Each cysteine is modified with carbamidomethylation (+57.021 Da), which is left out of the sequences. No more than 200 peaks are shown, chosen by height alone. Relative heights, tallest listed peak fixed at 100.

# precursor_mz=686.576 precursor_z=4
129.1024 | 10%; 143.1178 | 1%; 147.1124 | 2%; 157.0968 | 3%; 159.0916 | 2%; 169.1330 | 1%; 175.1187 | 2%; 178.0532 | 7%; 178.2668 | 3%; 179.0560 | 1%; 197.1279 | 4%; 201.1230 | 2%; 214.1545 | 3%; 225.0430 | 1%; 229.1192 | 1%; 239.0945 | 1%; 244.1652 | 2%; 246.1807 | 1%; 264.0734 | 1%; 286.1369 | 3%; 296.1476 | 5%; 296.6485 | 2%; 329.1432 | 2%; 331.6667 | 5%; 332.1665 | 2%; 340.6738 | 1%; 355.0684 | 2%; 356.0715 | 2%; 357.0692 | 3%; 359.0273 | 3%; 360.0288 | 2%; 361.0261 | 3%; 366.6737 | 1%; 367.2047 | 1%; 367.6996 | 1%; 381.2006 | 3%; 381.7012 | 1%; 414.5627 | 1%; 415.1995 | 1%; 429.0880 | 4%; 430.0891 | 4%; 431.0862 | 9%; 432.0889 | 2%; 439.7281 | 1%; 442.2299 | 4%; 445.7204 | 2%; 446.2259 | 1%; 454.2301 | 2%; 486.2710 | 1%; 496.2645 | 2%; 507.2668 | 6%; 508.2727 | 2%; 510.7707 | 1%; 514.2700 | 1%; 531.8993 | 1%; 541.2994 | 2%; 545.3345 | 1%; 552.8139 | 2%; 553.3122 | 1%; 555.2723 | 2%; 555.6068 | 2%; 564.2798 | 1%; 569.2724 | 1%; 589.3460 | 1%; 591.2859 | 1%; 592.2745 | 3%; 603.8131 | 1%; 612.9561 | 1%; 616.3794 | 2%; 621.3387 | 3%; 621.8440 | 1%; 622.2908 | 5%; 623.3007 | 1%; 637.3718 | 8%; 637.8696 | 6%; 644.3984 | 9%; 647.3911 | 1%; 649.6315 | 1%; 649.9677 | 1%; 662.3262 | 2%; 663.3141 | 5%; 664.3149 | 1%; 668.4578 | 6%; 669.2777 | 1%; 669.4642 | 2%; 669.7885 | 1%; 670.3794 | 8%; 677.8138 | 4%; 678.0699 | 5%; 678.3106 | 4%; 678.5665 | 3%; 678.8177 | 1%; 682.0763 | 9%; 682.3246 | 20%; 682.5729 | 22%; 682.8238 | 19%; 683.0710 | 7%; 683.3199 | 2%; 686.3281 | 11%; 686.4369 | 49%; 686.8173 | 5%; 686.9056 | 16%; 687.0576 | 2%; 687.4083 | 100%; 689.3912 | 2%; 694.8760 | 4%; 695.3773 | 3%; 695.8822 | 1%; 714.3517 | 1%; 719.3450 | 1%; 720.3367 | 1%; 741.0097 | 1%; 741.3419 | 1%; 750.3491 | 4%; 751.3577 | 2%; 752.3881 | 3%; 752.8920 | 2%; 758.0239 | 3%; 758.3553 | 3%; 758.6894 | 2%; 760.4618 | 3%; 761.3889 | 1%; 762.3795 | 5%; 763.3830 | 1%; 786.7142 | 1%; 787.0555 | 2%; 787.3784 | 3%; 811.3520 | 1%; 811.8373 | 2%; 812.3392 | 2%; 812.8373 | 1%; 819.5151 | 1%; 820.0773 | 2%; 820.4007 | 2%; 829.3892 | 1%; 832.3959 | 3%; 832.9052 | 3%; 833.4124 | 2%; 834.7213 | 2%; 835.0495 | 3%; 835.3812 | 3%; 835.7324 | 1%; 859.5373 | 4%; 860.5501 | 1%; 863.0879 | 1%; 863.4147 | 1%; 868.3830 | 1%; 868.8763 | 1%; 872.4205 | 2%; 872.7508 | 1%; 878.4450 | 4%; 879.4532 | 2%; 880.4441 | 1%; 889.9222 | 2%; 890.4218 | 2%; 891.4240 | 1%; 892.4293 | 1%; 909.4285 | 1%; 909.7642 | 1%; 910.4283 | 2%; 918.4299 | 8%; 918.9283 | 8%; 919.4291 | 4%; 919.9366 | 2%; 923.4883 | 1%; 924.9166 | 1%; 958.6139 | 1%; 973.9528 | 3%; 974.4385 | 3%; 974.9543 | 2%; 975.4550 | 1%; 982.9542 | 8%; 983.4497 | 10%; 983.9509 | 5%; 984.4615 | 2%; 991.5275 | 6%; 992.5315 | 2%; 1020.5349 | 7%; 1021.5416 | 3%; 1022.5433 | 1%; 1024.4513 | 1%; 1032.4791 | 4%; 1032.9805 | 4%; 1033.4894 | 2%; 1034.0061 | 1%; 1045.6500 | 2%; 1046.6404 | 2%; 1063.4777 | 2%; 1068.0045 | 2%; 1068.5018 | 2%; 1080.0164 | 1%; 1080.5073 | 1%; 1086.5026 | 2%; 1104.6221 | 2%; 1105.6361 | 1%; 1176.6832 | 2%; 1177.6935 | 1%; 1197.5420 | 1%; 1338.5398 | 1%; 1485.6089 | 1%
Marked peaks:
175.12 → y1+
507.27 → y4+
622.29 → y5+
750.35 → y6+
878.45 → y7+
439.73 → y7++
991.53 → y8+
496.26 → y8++
1104.62 → y9+
552.81 → y9++
621.34 → y10++
414.56 → y10+++
694.88 → y11++
752.39 → y12++
832.40 → y13++
555.27 → y13+++
889.92 → y14++
918.43 → y15++
982.95 → y16++
1032.48 → y17++
1068.00 → y18++
758.02 → y19+++
834.72 → y21+++
872.42 → y22+++
340.67 → b6++
366.67 → y6-H2O++
909.43 → y15-H2O++
973.95 → y16-H2O++
974.44 → y16-NH3++
454.23 → b4-H2O+
591.29 → b5-H2O+
592.27 → b5-NH3+
296.15 → b5-H2O++
662.33 → b6-H2O+
663.31 → b6-NH3+
331.67 → b6-H2O++
761.39 → b7-H2O+
762.38 → b7-NH3+
381.20 → b7-H2O++
445.72 → b8-H2O++
1063.48 → b10-NH3+
1338.54 → b12-NH3+
669.28 → b12-H2O++
1485.61 → b13-NH3+
811.35 → b14-H2O++
811.84 → b14-NH3++
868.38 → b15-NH3++
924.92 → b16-NH3++
214.15 → a2+
682.08 → p-H2O++++
682.32 → p-NH3++++
201.12 → VE-CO internal
229.12 → VE internal
296.65 → b5-H2O++ 13C
332.17 → b6-H2O++ 13C
381.70 → b7-H2O++ 13C
446.23 → b8-H2O++ 13C
508.27 → y4+ 13C
553.31 → y9++ 13C
555.61 → y13+++ 13C
621.84 → y10++ 13C
664.31 → b6-NH3+ 13C
682.57 → p-NH3++++ 13C
682.82 → p-NH3++++ 13C2
683.07 → p-NH3++++ 13C3
695.38 → y11++ 13C
695.88 → y11++ 13C2
751.36 → y6+ 13C
752.89 → y12++ 13C
758.36 → y19+++ 13C
758.69 → y19+++ 13C2
763.38 → b7-NH3+ 13C
812.34 → b14-NH3++ 13C
812.84 → b14-NH3++ 13C2
832.91 → y13++ 13C
833.41 → y13++ 13C2
835.05 → y21+++ 13C
835.38 → y21+++ 13C2
872.75 → y22+++ 13C
879.45 → y7+ 13C
890.42 → y14++ 13C
918.93 → y15++ 13C
919.43 → y15++ 13C2
919.94 → y15++ 13C3
983.45 → y16++ 13C
983.95 → y16++ 13C2
992.53 → y8+ 13C
1032.98 → y17++ 13C
1033.49 → y17++ 13C2
1068.50 → y18++ 13C
Likeliest peptide: QLTEHAVEGDCDFHILKQDGQFR [very strong]
Mods: only the fixed ones
Elemental formula: C118H179N35O39S
Source protein: Alpha-2-HS-glycoprotein (Ahsg, P29699)
Protein's organism: Mus musculus
Precursor neutral mass: 2742.275 Da
Order not fixed by the main ion series: T3-E4, G20-F22

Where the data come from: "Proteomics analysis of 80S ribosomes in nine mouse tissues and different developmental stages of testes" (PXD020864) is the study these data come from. Material from Mus musculus was analysed. The study profiles the protein composition of 80S monosomes purified from nine adult mouse tissues to look for tissue-specific ribosome heterogeneity. It also profiles testes at 1, 2, 3 and 4 weeks after birth to follow ribosome composition during testis development. Recorded for this sample: material: kidney; time: adult; extract: 80S ribosome (monosome) proteins. Protease used: trypsin. Fragmentation by HCD; spectra measured on Orbitrap Fusion Lumos.